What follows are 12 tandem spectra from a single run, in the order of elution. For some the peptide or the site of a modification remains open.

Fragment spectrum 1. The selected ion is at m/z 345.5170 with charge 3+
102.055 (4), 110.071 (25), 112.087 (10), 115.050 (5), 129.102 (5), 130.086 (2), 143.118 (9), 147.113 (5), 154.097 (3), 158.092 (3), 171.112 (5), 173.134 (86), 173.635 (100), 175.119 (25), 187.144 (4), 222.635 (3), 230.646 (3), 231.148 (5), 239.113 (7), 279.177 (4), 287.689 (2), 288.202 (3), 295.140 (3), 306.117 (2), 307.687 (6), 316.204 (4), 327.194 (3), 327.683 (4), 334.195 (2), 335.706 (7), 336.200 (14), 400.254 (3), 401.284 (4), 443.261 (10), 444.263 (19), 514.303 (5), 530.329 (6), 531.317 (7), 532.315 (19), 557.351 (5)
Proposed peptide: HTEHELLR
Estimated probability: 95%
Other candidates: -
Modified residues: none | Elemental formula: C44H71N15O14 | Matched intensity: 20% | Cleavages seen: 6 of 7 | Precursor neutral mass: 1033.529 Da | Peptide ends: one end was not made by the enzyme | Residues the ladder does not order: H1-T2
Ions assigned:
102.06,imm. E
110.07,imm. H
112.09,imm. R-NH3
158.09,y(1)-NH3+
175.12,y(1)+
239.11,b(2)+
288.20,y(2)+
334.20,y(5)++
401.28,y(3)+
530.33,y(4)+

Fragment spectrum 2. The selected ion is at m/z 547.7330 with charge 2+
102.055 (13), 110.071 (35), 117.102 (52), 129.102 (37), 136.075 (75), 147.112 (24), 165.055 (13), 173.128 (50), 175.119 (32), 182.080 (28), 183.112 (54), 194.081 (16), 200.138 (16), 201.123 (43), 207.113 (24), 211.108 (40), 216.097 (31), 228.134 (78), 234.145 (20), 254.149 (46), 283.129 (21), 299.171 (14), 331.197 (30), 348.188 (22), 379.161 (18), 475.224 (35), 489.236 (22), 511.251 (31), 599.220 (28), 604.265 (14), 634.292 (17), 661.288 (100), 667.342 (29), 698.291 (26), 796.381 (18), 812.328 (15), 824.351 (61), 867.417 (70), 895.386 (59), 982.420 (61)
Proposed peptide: HM(ox)EGAGVNTY
Estimated probability: 75%
Other candidates: -
Precursor neutral mass: 1093.451 Da
Ions assigned:
102.06,imm. E
110.07,imm. H
136.08,imm. Y
182.08,y(1)+
228.13,internal AGV
283.13,y(2)+
379.16,y(3)-H2O+
599.22,b(6)+
634.29,b(7)-CH4SO+
698.29,b(7)+
812.33,b(8)+

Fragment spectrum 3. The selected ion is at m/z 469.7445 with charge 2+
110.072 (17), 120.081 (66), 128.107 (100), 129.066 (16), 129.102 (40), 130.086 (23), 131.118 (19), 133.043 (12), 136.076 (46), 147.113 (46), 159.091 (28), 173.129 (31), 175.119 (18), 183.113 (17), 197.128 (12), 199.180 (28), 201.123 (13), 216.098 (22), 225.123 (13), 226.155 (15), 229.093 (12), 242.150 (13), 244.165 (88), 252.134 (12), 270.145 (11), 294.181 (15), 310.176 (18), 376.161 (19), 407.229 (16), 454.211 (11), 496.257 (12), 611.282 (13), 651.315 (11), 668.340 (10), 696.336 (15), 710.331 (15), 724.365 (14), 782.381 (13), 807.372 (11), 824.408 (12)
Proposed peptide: LQELC(cam)FK selected as M+1
Estimated probability: 99%
Other candidates: -
Modified residues: carbamidomethylation on C5 | Elemental formula: C42H68N10O12S | Matched intensity: 29% | Cleavages seen: 4 of 6 | Precursor neutral mass: 937.474 Da (M+1 peak) | Residues the ladder does not order: L1-Q2, E3-L4
Ions assigned:
120.08,imm. F
129.10,y(1)-H2O+
130.09,y(1)-NH3+
133.04,imm. C(cam)
147.11,y(1)+
225.12,b(2)-NH3+
242.15,b(2)+
294.18,y(2)+
454.21,y(3)+
696.34,y(5)+
807.37,y(6)-NH3+

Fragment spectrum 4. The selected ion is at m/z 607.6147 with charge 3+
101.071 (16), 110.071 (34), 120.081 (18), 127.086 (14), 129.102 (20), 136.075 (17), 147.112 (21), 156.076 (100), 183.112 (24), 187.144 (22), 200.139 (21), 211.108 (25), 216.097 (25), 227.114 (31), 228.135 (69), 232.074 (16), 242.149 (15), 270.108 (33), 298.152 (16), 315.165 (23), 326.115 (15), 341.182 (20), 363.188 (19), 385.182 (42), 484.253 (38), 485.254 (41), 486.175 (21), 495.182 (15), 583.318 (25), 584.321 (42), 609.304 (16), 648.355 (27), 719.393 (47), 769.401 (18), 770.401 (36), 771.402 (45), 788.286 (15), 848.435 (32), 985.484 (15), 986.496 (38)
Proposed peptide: HFDGSEDNSLAATLSEK
Estimated probability: 90%
Other candidates: -
Modified residues: none | Elemental formula: C76H117N21O31 | Matched intensity: 21% | Cleavages seen: 6 of 16 | From protein: Trifunctional UDP-glucose 4,6-dehydratase/UDP-4-keto-6-deoxy-D-glucose 3,5-epimerase/UDP-4-keto-L-rhamnose-reductase RHM1 (RHM1, Q9SYM5) | Precursor neutral mass: 1819.822 Da | Residues the ladder does not order: H1-D7, N8-S9, A12-L14, S15-E16
Ions assigned:
110.07,imm. H
120.08,imm. F
129.10,y(1)-H2O+
147.11,y(1)+
363.19,y(3)+
486.18,b(9)-H2O++
495.18,b(9)++
648.36,y(6)+
719.39,y(7)+
788.29,b(7)+

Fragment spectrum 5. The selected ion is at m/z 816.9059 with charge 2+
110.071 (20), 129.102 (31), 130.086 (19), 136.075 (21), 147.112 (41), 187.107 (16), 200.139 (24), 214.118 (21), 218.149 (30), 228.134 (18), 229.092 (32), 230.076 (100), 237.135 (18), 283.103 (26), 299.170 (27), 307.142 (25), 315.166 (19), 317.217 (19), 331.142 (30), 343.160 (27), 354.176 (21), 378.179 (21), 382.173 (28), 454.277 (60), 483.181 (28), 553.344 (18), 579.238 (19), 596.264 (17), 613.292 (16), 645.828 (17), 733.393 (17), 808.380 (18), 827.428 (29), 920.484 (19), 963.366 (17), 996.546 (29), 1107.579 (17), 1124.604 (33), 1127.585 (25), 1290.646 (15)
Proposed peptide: NN(deam)IYGTHVLLEAC(cam)K
Estimated probability: 50%
Other candidates: N(deam)NIYGTHVLLEAC(cam)K, probability 45%
Localization is not certain.
Precursor neutral mass: 1631.797 Da
Ions assigned (first sequence):
110.07,imm. H
129.10,y(1)-H2O+
130.09,y(1)-NH3+
136.08,imm. Y
147.11,y(1)+
230.08,b(2)+
307.14,y(2)+
315.17,a(3)+
343.16,b(3)+
378.18,y(3)+
645.83,y(11)++
733.39,y(6)+
1127.59,y(10)+
1290.65,y(11)+

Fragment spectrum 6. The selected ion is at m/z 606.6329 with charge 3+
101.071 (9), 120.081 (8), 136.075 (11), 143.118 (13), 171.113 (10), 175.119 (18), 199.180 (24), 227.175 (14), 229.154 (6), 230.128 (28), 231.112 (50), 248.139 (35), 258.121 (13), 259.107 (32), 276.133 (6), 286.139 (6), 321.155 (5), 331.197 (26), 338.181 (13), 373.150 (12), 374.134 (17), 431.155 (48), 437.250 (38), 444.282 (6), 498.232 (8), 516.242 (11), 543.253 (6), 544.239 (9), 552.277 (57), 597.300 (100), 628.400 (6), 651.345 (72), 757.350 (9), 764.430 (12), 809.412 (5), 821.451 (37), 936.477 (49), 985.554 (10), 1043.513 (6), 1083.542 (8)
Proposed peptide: DTGNSKGIAYLEFSEGK selected as M+2
Estimated probability: 45%
Other candidates: ISEEADSNSGLVRMPGR, probability 10%
The fragments do not clearly separate these candidates.
Precursor neutral mass: 1816.877 Da (M+2 peak)
Ions assigned (first sequence):
120.08,imm. F
136.08,imm. Y
552.28,b(11)-NH3++
809.41,y(7)+
1043.51,y(9)+

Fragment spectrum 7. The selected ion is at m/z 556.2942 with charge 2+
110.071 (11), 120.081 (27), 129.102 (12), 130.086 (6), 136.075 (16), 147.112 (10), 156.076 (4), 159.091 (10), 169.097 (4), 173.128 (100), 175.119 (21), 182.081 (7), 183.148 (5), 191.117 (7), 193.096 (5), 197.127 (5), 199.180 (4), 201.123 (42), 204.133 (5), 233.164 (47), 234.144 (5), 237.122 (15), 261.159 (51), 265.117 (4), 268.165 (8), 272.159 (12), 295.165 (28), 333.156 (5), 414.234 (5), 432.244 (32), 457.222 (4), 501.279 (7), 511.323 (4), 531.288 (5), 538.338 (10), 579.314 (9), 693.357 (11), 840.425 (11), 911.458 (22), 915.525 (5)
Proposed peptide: SLAFNFPTSK
Estimated probability: 99%
Other candidates: -
Modified residues: none | Elemental formula: C52H78N12O15 | Matched intensity: 51% | Cleavages seen: 7 of 9 | Precursor neutral mass: 1110.574 Da | Peptide ends: one end was not made by the enzyme | Residues the ladder does not order: S1-L2, P7-T8
Ions assigned:
120.08,imm. F
129.10,y(1)-H2O+
130.09,y(1)-NH3+
147.11,y(1)+
173.13,a(2)+
201.12,b(2)+
234.14,y(2)+
272.16,b(3)+
333.16,internal AFN
414.23,y(4)-H2O+
432.24,y(4)+
579.31,y(5)+
693.36,y(6)+
840.43,y(7)+
911.46,y(8)+

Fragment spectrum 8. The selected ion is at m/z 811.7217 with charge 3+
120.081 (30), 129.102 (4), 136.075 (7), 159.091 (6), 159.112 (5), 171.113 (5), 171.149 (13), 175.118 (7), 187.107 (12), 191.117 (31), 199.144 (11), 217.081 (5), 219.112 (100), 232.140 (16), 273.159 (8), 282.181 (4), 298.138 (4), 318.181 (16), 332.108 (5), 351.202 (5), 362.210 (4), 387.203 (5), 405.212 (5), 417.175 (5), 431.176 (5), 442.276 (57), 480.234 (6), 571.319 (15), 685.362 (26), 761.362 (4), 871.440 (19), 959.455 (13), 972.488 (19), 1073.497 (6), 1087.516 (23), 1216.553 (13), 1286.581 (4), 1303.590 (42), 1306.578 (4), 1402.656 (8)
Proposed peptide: VVYAYTEM(ox)TSVVNPTGWQENK selected as M+1
Estimated probability: 90%
Other candidates: -
Modified residues: oxidation on M8 | Elemental formula: C108H162N26O36S | Matched intensity: 13% | Cleavages seen: 5 of 20 | Precursor neutral mass: 2432.143 Da (M+1 peak) | Residues the ladder does not order: A4-V12, P14-T15, G16-K21
Ions assigned:
129.10,y(1)-H2O+
136.08,imm. Y
159.09,imm. W
171.15,a(2)+
199.14,b(2)+
362.21,b(3)+
480.23,y(8)++
761.36,y(6)+
959.46,y(8)+
1073.50,y(9)+

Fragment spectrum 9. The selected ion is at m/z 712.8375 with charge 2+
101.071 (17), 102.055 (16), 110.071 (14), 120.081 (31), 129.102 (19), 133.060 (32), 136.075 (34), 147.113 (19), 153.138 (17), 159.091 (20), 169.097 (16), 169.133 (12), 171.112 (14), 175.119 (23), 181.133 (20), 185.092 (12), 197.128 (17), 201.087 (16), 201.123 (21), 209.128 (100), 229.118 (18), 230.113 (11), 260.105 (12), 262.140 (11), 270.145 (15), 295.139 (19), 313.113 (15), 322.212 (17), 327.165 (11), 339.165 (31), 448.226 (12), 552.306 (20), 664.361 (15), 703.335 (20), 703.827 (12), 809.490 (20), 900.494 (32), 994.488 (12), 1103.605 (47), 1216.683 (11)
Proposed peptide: QTAEDLDEFLDK selected as M+1
Estimated probability: 65%
Other candidates: -
Precursor neutral mass: 1423.660 Da (M+1 peak)
Ions assigned:
101.07,a(1)+
102.06,imm. E
120.08,imm. F
129.10,y(1)-H2O+
147.11,y(1)+
230.11,b(2)+
262.14,y(2)+
703.34,parent-H2O++
703.83,parent-NH3++
994.49,y(8)+

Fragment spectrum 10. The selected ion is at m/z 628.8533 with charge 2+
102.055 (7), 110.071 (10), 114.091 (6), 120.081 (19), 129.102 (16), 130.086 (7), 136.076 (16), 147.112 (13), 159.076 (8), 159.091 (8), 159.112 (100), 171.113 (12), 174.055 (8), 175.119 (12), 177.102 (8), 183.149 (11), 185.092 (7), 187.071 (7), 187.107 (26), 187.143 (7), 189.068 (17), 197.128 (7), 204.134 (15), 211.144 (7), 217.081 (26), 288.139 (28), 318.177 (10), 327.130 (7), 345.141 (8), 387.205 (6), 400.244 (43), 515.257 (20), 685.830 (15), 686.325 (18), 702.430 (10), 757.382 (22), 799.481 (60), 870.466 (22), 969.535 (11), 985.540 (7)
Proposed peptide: IGTGEPPFVALR
Estimated probability: 90%
Other candidates: -
Modified residues: none | Elemental formula: C58H93N15O16 | Matched intensity: 27% | Cleavages seen: 5 of 11 | Precursor neutral mass: 1255.692 Da | Peptide ends: one end was not made by the enzyme | Residues the ladder does not order: I1-G2, G4-E5, P7-L11
Ions assigned:
102.06,imm. E
120.08,imm. F
171.11,b(2)+
175.12,y(1)+
345.14,internal GTGE
400.24,y(7)++
702.43,y(6)+
799.48,y(7)+
985.54,y(9)+

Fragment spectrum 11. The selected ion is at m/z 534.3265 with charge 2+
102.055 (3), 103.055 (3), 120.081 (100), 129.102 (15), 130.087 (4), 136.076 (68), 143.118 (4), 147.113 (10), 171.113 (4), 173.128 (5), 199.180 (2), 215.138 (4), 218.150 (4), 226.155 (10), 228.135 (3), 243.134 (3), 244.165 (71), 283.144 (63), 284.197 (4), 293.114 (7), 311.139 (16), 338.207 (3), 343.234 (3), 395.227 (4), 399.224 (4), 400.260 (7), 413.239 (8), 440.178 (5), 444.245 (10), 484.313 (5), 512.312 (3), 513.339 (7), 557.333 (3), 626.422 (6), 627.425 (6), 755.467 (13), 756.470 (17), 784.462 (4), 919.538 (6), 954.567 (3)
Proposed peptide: IGINLLPEAK
Estimated probability: 90%
Other candidates: -
Modified residues: none | Elemental formula: C49H86N12O14 | Matched intensity: 13% | Cleavages seen: 7 of 9 | Precursor neutral mass: 1066.638 Da | Peptide ends: one end was not made by the enzyme | Residues the ladder does not order: N4-L5, P7-E8
Ions assigned:
102.06,imm. E
129.10,y(1)-H2O+
130.09,y(1)-NH3+
143.12,a(2)+
147.11,y(1)+
171.11,b(2)+
218.15,y(2)+
284.20,b(3)+
444.25,y(4)+
557.33,y(5)+
784.46,y(7)+
954.57,y(9)+

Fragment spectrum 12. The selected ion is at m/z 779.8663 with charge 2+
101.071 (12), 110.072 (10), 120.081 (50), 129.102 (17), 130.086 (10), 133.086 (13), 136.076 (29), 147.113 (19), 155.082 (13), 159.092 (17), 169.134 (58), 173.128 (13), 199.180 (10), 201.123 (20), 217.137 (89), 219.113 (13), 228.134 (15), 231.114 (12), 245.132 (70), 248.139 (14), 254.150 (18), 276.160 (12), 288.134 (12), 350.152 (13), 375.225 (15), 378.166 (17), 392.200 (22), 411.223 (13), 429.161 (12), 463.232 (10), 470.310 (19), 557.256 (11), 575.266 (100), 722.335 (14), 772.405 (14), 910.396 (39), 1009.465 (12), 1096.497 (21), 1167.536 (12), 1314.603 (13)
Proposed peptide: IMFASVMGFPSDEK
Estimated probability: 99%
Other candidates: -
Modified residues: none | Elemental formula: C70H107N15O21S2 | Matched intensity: 62% | Cleavages seen: 8 of 13 | From protein: Glutathione S-transferase F9 (GSTF9, O80852) | Precursor neutral mass: 1557.718 Da | Peptide ends: one end was not made by the enzyme | Residues the ladder does not order: I1-M2, M7-G8, P10-E13
Ions assigned:
120.08,imm. F
129.10,y(1)-H2O+
130.09,y(1)-NH3+
147.11,y(1)+
217.14,a(2)+
219.11,internal FA
231.11,internal VM
245.13,b(2)+
350.15,internal MFA
392.20,b(3)+
429.16,internal PSDE
463.23,b(4)+
557.26,y(5)-H2O+
575.27,y(5)+
722.34,y(6)+
910.40,y(8)+
1009.47,y(9)+
1096.50,y(10)+
1167.54,y(11)+
1314.60,y(12)+

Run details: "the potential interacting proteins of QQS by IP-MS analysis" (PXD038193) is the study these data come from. Species: Arabidopsis thaliana. The sample: material: anthers; time: flower stage 12-15; genotype: wild type; extract: anti-FLAG immunoprecipitation. The digestion used trypsin. Instrument: LTQ (fragmentation by HCD).